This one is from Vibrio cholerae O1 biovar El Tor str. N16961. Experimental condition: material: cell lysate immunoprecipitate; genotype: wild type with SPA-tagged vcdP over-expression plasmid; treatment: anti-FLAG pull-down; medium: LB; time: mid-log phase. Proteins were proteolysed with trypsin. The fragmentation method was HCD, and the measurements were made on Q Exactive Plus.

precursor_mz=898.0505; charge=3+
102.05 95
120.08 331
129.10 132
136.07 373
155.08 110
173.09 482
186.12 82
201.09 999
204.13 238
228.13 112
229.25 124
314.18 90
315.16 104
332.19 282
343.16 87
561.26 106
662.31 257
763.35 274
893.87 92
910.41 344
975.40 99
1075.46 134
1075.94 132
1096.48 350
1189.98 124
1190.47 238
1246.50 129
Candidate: AEINDSLYGVGFYEGEFTTNDQGK + a calcium ion in place of two protons (+37.947 Da) (site open)
Posterior probability: 90%
Organism: Vibrio cholerae
Neutral mass: 2691.130 Da
Assigned peaks:
204.13 y2 +GK
332.19 y3 +Q
561.26 y5 +ND
662.31 y6 +T
763.35 y7 +T
910.41 y8 +F
1096.48 y10 +GE
893.87 y16^2
975.40 y17^2 +Y
1075.46 y19^2 +SL
1189.98 y21^2 +ND
201.09 b2 +AE
129.10 y1-H2O
186.12 y2-H2O
314.18 y3-H2O
315.16 y3-NH3
173.09 a2
228.13 int IN
343.16 int IND
102.05 imm(E)
120.08 imm(F)
136.07 imm(Y)
1190.47 y21^2 iso1